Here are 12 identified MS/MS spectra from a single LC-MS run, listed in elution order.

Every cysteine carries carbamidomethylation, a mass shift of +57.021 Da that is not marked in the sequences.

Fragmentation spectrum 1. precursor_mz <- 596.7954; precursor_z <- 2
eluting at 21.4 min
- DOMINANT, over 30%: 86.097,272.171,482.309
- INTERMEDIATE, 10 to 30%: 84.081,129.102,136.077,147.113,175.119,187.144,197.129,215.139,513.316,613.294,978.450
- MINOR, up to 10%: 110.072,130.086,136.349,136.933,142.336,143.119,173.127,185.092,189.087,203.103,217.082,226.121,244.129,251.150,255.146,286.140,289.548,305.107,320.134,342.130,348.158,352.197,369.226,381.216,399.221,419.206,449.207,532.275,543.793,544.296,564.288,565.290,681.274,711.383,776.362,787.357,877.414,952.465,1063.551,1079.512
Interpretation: ITTTYPEDPR
Assignment confidence: 0.99
Modifications: none | Bonds covered: 7 of 9 | Source protein: Spondin-1 (PSYICH_LOCUS11282, A0A9P0D2M9)
Peak labels:
imm(L/I): 86.097
imm(Y): 136.077
y1: 175.119
int TT-H2O: 185.092
a2: 187.144
b2-H2O: 197.129
int TT: 203.103
b2: 215.139
y2-NH3: 255.146
y2: 272.171
int PED: 342.130
b4-H2O: 399.221
y5: 613.294
y6: 776.362
y7: 877.414
y8: 978.450
y9: 1079.512

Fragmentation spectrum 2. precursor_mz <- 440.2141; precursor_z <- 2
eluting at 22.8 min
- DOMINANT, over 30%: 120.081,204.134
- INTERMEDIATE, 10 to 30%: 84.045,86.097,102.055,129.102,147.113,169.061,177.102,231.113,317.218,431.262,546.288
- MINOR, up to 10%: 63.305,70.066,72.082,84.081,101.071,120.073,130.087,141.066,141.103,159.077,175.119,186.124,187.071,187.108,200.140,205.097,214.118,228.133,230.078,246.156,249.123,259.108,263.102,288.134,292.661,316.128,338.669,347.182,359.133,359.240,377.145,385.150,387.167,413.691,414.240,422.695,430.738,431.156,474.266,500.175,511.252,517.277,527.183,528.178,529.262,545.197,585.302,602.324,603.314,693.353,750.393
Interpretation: EGFDNLGK
Assignment confidence: 0.99
Modifications: none | Bonds covered: 6 of 7 | Source protein: Heat shock protein 60 (PSYICH_LOCUS5793, A0A9P0CME0)
Peak labels:
imm(E-H2O): 84.045
imm(K-NH3): 84.081
imm(L/I): 86.097
a1: 102.055
imm(F): 120.081
y1-H2O: 129.102
y1-NH3: 130.087
y1: 147.113
a2: 159.077
b2-H2O: 169.061
int GF-CO: 177.102
y2-H2O: 186.124
b2: 187.071
y2-NH3: 187.108
int NL-CO: 200.140
y2: 204.134
int GF: 205.097
int NL: 228.133
int DN: 230.078
int FD: 263.102
b3-H2O: 316.128
y3: 317.218
y6-NH3²⁺: 338.669
y6²⁺: 347.182
int FDN: 377.145
b4-H2O: 431.156
y4: 431.262
y5-NH3: 529.262
b5-H2O: 545.197
y5: 546.288
y6: 693.353

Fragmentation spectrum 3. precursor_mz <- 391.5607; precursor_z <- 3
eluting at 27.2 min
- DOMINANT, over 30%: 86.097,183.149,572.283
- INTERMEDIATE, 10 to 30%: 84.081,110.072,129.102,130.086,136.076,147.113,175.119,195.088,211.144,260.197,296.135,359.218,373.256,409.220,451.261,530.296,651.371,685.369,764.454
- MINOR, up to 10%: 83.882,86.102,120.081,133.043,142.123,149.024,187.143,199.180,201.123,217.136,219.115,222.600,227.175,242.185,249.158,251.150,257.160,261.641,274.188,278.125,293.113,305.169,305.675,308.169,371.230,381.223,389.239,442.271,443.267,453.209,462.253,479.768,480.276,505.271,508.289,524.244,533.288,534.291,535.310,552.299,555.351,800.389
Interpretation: ITGHLVYELK
Assignment confidence: 0.99
Modifications: none | Bonds covered: 9 of 9 | Source protein: Mitochondrial 3-ketoacyl-coa thiolase (PSYICH_LOCUS5255, A0A9P0CQI2)
Peak labels:
imm(K-NH3): 84.081
imm(L/I): 86.097
imm(H): 110.072
y1-H2O: 129.102
y1-NH3: 130.086
imm(Y): 136.076
y1: 147.113
a2: 187.143
int GH: 195.088
y2-H2O: 242.185
int HL: 251.150
y2: 260.197
int TGH-H2O: 278.125
int YE: 293.113
int TGH: 296.135
int GHL: 308.169
y3-H2O: 371.230
a4: 381.223
y3: 389.239
b4: 409.220
y7²⁺: 451.261
y8²⁺: 479.768
y9²⁺: 530.296
y4-H2O: 534.291
y4: 552.299
y5: 651.371
y6: 764.454
Likely interfering peptide: SLHDALCVVR (3+), giving y1 175.119, b2 201.123, y2 274.188, y3 373.256, b4 453.209, b5 524.244, y4 533.288

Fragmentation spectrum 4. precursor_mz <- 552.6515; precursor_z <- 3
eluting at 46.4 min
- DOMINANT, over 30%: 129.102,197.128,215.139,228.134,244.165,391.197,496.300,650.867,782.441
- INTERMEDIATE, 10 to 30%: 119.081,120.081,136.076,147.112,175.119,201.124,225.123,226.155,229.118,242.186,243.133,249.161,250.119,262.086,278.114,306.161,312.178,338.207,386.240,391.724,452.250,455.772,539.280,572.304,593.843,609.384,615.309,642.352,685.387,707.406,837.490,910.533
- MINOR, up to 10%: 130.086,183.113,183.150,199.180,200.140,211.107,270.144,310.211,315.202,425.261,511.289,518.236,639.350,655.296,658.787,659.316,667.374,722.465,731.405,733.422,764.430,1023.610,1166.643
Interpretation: ELINYLKPIGEAAPK
Assignment confidence: 0.99
Modifications: none | Bonds covered: 12 of 14 | Source protein: N-acetylneuraminate lyase (PSYICH_LOCUS7811, A0A9P0CSU4)
Peak labels:
y1-H2O: 129.102
y1-NH3: 130.086
imm(Y): 136.076
y1: 147.112
int IN-CO: 200.140
a2: 215.139
b2-H2O: 225.123
y2-H2O: 226.155
int IN: 228.134
int LK: 242.186
b2: 243.133
y2: 244.165
int NY-CO: 250.119
int NY: 278.114
y3: 315.202
b3-H2O: 338.207
y4: 386.240
int INY: 391.197
y8²⁺: 391.724
b4-H2O: 452.250
y9²⁺: 455.772
int PIGEAA: 539.280
y6: 572.304
y11²⁺: 593.843
b5-H2O: 615.309
y12-NH3²⁺: 642.352
y12²⁺: 650.867
y7-H2O: 667.374
y7: 685.387
y13²⁺: 707.406
y8-H2O: 764.430
y8: 782.441
y9: 910.533
y10: 1023.610

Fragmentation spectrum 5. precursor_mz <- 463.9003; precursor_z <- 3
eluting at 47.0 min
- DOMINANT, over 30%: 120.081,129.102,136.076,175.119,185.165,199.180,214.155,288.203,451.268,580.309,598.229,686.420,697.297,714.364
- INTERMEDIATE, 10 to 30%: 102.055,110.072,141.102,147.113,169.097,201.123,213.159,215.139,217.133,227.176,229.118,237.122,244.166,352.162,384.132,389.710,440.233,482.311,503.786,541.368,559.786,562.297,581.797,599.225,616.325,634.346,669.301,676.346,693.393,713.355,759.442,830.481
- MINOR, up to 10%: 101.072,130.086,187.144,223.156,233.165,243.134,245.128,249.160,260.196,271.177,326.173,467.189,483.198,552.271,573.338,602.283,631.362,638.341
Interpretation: MDHVDVIEYLR
Assignment confidence: 0.99
Modifications: none | Bonds covered: 8 of 10 | Source protein: Ankyrin repeat protein (PSYICH_LOCUS1982, A0A9P0CG26)
Peak labels:
imm(E): 102.055
imm(H): 110.072
imm(Y): 136.076
y1: 175.119
y2-NH3: 271.177
y2: 288.203
int DHV: 352.162
b3: 384.132
y3: 451.268
int DHVD: 467.189
b4: 483.198
y8²⁺: 503.786
y4-H2O: 562.297
y4: 580.309
b5: 598.229
a6: 669.301
y5: 693.393
b6: 697.297

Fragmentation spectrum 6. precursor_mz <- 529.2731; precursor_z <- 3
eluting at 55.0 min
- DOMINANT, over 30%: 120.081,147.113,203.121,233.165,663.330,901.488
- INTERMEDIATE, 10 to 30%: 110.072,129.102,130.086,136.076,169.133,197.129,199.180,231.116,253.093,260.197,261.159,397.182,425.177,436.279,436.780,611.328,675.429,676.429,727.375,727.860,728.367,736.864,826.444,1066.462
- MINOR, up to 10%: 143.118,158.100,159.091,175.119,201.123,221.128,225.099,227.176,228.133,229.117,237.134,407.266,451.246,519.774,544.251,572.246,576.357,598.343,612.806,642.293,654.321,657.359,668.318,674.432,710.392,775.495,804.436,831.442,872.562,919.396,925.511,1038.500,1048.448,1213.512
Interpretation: IFTADHPFSYFIK
Assignment confidence: 0.99
Modifications: none | Bonds covered: 10 of 12 | Source protein: Serpin domain-containing protein (PSYICH_LOCUS8965, A0A9P0GEK7)
Peak labels:
imm(H): 110.072
imm(F): 120.081
y1-H2O: 129.102
y1-NH3: 130.086
imm(Y): 136.076
y1: 147.113
int DH-CO: 225.099
a2: 233.165
int DH: 253.093
y2: 260.197
b2: 261.159
y3: 407.266
int TADH: 425.177
y7²⁺: 451.246
y8²⁺: 519.774
y10²⁺: 612.806
int PFSYF: 642.293
y11-H2O²⁺: 654.321
y5: 657.359
y11²⁺: 663.330
y12-H2O²⁺: 727.860
y12-H2O²⁺+i: 728.367
y12²⁺: 736.864
y6: 804.436
y7: 901.488

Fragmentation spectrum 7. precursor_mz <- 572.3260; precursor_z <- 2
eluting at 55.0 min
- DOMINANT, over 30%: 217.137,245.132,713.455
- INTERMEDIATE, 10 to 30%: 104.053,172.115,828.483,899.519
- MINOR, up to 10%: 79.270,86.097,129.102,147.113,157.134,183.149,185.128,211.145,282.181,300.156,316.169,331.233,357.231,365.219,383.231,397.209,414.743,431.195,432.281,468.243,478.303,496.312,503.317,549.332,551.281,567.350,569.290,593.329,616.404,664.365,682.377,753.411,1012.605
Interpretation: MLADPLATLAK
Assignment confidence: 0.99
Modifications: none | Bonds covered: 9 of 10 | Source protein: Peroxiredoxin-5 (PSYICH_LOCUS14510, A0A9P0D5G5)
Peak labels:
imm(L/I): 86.097
imm(M): 104.053
y1-H2O: 129.102
y1: 147.113
int LA-CO: 157.134
int PL-CO: 183.149
int LA: 185.128
int PL: 211.145
a2: 217.137
b2: 245.132
int PLA: 282.181
int LAD: 300.156
b3: 316.169
y3: 331.233
y7²⁺: 357.231
int PLAT: 383.231
int LADP: 397.209
y8²⁺: 414.743
b4: 431.195
y4: 432.281
int PLATL: 496.312
y5: 503.317
int PLATLA: 567.350
y6: 616.404
y7: 713.455
y8: 828.483
y9: 899.519
y10: 1012.605

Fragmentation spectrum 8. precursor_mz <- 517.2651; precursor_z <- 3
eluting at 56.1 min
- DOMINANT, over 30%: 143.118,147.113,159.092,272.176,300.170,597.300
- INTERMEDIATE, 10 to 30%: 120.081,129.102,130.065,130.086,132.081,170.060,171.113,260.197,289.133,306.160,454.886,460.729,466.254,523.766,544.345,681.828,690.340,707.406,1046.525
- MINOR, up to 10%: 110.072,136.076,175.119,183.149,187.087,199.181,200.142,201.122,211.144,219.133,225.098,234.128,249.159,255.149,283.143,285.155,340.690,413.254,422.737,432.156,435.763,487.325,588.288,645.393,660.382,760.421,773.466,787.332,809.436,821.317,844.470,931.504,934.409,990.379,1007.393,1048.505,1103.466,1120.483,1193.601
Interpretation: GLWFDSHYGNLLK
Assignment confidence: 0.99
Modifications: none | Bonds covered: 10 of 12 | Source protein: Cytosolic purine 5'-nucleotidase (PSYICH_LOCUS2257, A0A9P0CLU3)
Peak labels:
imm(H): 110.072
imm(F): 120.081
y1-H2O: 129.102
y1-NH3: 130.086
imm(Y): 136.076
a2: 143.118
y1: 147.113
imm(W): 159.092
b2: 171.113
int SH: 225.098
y2: 260.197
int LW-CO: 272.176
int GNL: 285.155
int LW: 300.170
y7²⁺: 422.737
y8²⁺: 466.254
y4: 487.325
y9²⁺: 523.766
y5: 544.345
y10²⁺: 597.300
y11-NH3²⁺: 681.828
y11²⁺: 690.340
y6: 707.406
y7: 844.470
y8: 931.504
y9: 1046.525
y10: 1193.601

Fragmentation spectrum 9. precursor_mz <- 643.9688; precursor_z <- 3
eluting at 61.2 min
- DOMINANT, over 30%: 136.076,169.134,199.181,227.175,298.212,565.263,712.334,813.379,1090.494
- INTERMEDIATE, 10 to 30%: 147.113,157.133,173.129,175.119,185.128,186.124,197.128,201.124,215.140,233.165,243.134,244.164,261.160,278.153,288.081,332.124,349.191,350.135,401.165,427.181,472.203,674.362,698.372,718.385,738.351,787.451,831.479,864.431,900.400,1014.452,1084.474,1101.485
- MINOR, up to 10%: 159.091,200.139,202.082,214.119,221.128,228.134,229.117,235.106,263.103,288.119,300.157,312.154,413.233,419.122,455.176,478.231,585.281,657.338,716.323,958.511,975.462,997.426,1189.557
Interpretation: ILALDGDMSNSTFSEAMK
Assignment confidence: 0.99
Modifications: none | Bonds covered: 12 of 17 | Source protein: transketolase (PSYICH_LOCUS14143, A0A9P0DD90)
Peak labels:
y1: 147.113
int LA-CO: 157.133
int LA: 185.128
a2: 199.181
int LD-CO: 201.124
int SN: 202.082
b2: 227.175
int LD: 229.117
int FS: 235.106
y2: 278.153
int DGD: 288.081
int SEA: 288.119
b3: 298.212
int ALD: 300.157
y3: 349.191
int LDGD: 401.165
int DGDM: 419.122
y4: 478.231
y5: 565.263
b7: 698.372
y6: 712.334
y7: 813.379
y9-NH3: 997.426
y9: 1014.452
y10: 1101.485

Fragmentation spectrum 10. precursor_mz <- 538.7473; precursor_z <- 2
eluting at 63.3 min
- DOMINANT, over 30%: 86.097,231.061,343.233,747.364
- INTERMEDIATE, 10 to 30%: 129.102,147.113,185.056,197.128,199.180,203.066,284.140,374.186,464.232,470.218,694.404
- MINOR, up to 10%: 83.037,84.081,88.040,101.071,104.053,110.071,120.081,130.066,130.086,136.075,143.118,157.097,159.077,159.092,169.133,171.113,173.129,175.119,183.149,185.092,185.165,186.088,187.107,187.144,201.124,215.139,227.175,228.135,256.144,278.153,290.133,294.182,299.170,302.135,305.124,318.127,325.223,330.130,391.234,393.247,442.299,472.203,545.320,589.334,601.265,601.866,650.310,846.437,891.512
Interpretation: DDVPWWMK
Assignment confidence: 0.99
Modifications: none | Bonds covered: 6 of 7 | Source protein: Calcium channel flower (PSYICH_LOCUS10275, A0A9P0D3N0)
Peak labels:
imm(K-NH3): 84.081
a1: 88.040
imm(M): 104.053
y1-H2O: 129.102
y1-NH3: 130.086
y1: 147.113
imm(W): 159.092
a2: 203.066
b2: 231.061
y2: 278.153
a3: 302.135
b3: 330.130
y5²⁺: 374.186
y3: 464.232
int PWW: 470.218
y4: 650.310
y5: 747.364
y6: 846.437

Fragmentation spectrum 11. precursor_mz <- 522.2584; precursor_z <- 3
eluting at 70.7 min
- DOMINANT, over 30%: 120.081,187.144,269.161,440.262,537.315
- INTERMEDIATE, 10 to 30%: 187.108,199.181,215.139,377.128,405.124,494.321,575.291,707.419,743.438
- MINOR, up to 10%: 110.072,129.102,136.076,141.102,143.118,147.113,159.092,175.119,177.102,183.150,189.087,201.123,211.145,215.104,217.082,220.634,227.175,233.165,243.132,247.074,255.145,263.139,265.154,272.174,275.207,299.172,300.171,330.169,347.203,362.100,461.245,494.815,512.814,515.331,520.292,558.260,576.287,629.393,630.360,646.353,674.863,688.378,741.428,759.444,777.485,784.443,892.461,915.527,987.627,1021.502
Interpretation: DVSELEGFLNNATR
Assignment confidence: 0.99
Modifications: none | Bonds covered: 8 of 13 | Source protein: Calcyclin-binding protein (PSYICH_LOCUS6473, A0A9P0CZI3)
Peak labels:
imm(F): 120.081
y1: 175.119
a2: 187.108
b2: 215.104
int SEL: 330.169
y3: 347.203
y4: 461.245
y5-NH3: 558.260
y5: 575.291
y6: 688.378
y8: 892.461
y9: 1021.502
Likely interfering peptide: LLGQFSLVGIPPAPR (3+), giving b2 227.175, y2 272.174, y4 440.262, y5 537.315, b6 646.353, y7 707.419, b7 759.444, b9 915.527

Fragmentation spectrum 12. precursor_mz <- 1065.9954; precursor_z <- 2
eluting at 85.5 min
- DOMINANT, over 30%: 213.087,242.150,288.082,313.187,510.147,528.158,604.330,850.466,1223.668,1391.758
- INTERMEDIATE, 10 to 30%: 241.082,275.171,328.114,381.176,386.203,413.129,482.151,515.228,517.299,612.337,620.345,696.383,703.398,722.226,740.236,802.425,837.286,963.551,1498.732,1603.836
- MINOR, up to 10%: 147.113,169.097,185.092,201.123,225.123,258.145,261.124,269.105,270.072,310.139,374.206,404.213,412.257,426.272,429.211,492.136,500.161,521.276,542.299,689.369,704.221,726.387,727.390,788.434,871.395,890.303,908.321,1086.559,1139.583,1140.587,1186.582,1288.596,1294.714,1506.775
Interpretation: [Gln->pyro-Glu]-QEGDDPDPAPYLFVSLEQK
Assignment confidence: 0.99
Modifications: cyclisation to pyroglutamate on the N-terminus | Bonds covered: 15 of 18 | Source protein: Myosin heavy chain, muscle (PSYICH_LOCUS1747, A0A9P0CBR1)
Peak labels:
y1: 147.113
int PA: 169.097
int SL: 201.123
a2: 213.087
b2: 241.082
y2-NH3: 258.145
int PY: 261.124
y2: 275.171
int GDD: 288.082
int PDP: 310.139
int DDP: 328.114
int PYL: 374.206
int PDPA: 381.176
y3-H2O: 386.203
y3: 404.213
b4: 413.129
int PAPY: 429.211
a5: 500.161
b5-H2O: 510.147
y4: 517.299
int PYLF: 521.276
b5: 528.158
int PAPYL: 542.299
y5: 604.330
y10²⁺: 612.337
int PYLFV: 620.345
int PAPYLF: 689.369
y12²⁺: 696.383
y6: 703.398
b7-H2O: 722.226
b7: 740.236
y14²⁺: 802.425
b8: 837.286
y7: 850.466
b9: 908.321
y8: 963.551
y10: 1223.668
y11: 1294.714
y12: 1391.758
y13: 1506.775
y14: 1603.836

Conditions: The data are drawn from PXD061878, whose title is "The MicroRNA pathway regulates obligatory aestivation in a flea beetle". The sample comes from Psylliodes chrysocephalus. The sample: material: whole body, adult females (pool of 4). The digest was prepared with trypsin. Tandem mass spectra were obtained on Q Exactive by means of HCD fragmentation.